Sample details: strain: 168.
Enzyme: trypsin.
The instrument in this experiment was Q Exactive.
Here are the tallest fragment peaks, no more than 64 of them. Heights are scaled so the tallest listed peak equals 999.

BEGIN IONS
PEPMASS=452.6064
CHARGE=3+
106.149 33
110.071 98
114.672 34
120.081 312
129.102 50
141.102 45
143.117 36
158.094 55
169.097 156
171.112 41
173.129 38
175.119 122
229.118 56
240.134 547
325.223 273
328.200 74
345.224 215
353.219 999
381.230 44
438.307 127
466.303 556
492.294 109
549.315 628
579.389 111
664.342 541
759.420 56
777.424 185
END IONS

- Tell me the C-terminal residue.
  The residue is arginine (R).

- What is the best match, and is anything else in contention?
  PAALIILDGFGLR
Estimated probability: 99%

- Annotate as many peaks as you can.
  175.119 y(1), 345.224 y(3), 492.294 y(4), 549.315 y(5), 664.342 y(6), 777.424 y(7), 169.097 b(2), 240.134 b(3), 353.219 b(4), 466.303 b(5), 579.389 b(6), 158.094 y(1)-NH3, 328.200 y(3)-NH3, 759.420 y(7)-H2O, 141.102 a(2), 325.223 a(4), 438.307 a(5), 143.117 int(GL-CO), 171.112 int(GL), 229.118 int(LD), 120.081 immonium F

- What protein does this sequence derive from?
  2,3-bisphosphoglycerate-independent phosphoglycerate mutase (gpmI, P39773), residues 5 to 17.

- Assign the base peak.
  The peak at m/z 353.219 is assigned to b(4), which represents the first 4 residues (PAAL), charge 1+.

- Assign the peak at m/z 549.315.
  The annotation at m/z 549.315 is y(5), which stands for the last 5 residues (GFGLR), charge 1+.